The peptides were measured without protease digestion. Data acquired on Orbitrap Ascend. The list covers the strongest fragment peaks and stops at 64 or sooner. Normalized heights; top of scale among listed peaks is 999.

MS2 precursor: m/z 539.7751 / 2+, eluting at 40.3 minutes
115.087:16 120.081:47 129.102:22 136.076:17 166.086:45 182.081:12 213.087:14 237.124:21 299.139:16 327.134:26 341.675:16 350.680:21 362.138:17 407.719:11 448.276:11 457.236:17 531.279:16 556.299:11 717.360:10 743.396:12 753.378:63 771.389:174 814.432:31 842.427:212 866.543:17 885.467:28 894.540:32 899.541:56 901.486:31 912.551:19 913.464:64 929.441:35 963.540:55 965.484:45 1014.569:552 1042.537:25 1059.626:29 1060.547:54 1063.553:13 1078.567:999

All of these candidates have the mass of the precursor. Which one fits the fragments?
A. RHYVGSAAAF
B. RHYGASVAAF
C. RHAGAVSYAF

The answer is A.

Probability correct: 99%
Interpreted peaks: 120.08 imm. F; 136.08 imm. Y; 166.09 y1; 237.12 y2; 341.68 b6-H2O²⁺; 350.68 b6²⁺; 457.24 b3; 556.30 b4; 743.40 a7; 753.38 b7-H2O; 771.39 b7; 814.43 a8; 842.43 b8; 885.47 a9; 913.46 b9